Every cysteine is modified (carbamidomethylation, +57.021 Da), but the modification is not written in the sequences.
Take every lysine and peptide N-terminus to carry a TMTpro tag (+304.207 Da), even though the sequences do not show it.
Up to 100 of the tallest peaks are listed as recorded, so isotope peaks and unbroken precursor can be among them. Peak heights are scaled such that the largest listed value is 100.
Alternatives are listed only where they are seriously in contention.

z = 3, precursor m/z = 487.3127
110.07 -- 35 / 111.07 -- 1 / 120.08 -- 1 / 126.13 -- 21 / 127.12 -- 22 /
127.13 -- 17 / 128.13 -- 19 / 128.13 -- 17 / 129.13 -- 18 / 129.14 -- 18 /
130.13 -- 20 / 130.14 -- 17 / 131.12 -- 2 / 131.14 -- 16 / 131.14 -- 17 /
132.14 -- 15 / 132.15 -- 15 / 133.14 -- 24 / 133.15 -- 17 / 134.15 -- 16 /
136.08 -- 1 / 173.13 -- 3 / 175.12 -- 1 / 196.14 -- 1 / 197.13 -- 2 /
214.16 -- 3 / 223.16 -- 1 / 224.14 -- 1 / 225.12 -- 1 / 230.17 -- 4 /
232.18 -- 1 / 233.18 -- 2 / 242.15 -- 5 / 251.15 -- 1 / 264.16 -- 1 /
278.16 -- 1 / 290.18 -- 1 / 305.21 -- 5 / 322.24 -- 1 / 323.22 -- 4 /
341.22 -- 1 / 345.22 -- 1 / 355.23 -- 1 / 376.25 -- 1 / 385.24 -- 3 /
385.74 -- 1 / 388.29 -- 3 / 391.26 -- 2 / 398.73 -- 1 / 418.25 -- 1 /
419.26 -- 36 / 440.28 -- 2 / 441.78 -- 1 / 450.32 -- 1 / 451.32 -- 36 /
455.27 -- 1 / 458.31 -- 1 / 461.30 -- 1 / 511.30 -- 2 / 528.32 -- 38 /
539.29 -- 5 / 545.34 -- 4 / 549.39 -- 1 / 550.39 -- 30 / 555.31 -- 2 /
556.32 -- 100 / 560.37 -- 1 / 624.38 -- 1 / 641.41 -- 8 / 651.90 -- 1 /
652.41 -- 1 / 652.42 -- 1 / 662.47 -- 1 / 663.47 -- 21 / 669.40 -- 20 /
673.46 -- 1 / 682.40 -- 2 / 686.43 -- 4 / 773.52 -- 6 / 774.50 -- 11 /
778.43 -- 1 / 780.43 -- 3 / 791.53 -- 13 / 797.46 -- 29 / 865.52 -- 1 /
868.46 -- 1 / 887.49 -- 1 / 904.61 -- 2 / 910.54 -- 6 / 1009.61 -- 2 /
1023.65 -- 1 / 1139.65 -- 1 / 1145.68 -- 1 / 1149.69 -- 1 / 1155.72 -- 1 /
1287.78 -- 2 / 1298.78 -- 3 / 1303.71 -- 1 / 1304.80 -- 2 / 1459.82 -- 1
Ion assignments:
556.32	b2
528.32	a2
451.32	y1
419.26	b1
110.07	Imm-H
550.39	y2
797.46	b4
133.14	reporter
127.12	reporter
126.13	reporter
663.47	y3
669.40	b3
130.13	reporter
128.13	reporter
129.14	reporter
129.13	reporter
128.13	reporter
133.15	reporter
130.14	reporter
127.13	reporter
131.14	reporter
131.14	reporter
134.15	reporter
132.14	reporter
132.15	reporter
791.53	y4
774.50	y4-NH3
641.41	a3
910.54	b5
773.52	y4-H2O
242.15	internal-IQ
305.21	intact tag
539.29	b2-NH3
214.16	internal-IQ-CO
780.43	b4-NH3
391.26	a1
904.61	y5
1009.61	b6
111.07	Imm-H isotope
223.16	internal-HI-CO
251.15	internal-HI
355.23	internal-IQL
341.22	internal-QLV
Plausible peptides:
- NHIQLVK: secure, 99%
Modifications: only the fixed ones
Chemical formula: C54[13C]14H116N14[15N]4O16
Calculated mass: 1458.9168 Da
Mass error: -0.3 ppm
Explained intensity: 89%
Cleavages seen: 6 of 6
Observed mass: 1458.916 Da

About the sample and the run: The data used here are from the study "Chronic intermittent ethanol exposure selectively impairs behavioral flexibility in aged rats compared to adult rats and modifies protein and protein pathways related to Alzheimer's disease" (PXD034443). Sample origin: Rattus norvegicus. Recorded for this sample: material: hippocampus; time: young adult (8 weeks old at start); tmt mix: ethanol gavage and water gavage rats; fraction: 13. The protease used was trypsin. Instrument | Q Exactive HF.